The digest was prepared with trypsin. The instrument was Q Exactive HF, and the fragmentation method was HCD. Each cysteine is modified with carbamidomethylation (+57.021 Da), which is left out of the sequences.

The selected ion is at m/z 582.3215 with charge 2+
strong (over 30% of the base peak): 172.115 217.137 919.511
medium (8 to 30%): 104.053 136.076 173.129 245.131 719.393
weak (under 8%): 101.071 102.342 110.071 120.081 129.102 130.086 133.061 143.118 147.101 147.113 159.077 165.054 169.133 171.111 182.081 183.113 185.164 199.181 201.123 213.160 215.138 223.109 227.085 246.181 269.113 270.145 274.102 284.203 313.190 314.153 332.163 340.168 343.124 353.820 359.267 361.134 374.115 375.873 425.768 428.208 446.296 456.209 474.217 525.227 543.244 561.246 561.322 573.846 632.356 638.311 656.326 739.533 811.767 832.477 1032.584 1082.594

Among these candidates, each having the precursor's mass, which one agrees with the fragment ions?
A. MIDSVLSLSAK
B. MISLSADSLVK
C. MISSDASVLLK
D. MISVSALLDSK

B, which is MISLSADSLVK. How many b and y ions match? 4 for A, 12 for B, 6 for C and 6 for D.

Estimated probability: 99%
Fragment assignments: {"217.137": "a2", "919.511": "y9", "104.053": "M immonium", "719.393": "y7", "245.131": "b2", "173.129": "int(IS-CO)", "314.153": "b3-H2O", "446.296": "y4", "201.123": "int(IS)", "129.102": "y1-H2O", "832.477": "y8", "246.181": "y2", "332.163": "b3", "147.113": "y1", "130.086": "y1-NH3", "561.322": "y5", "1032.584": "y10", "632.356": "y6", "274.102": "int(SAD)", "359.267": "y3", "361.134": "int(SADS)", "159.077": "int(SA)", "183.113": "int(IS-H2O)", "213.160": "int(LV)", "185.164": "int(LV-CO)"}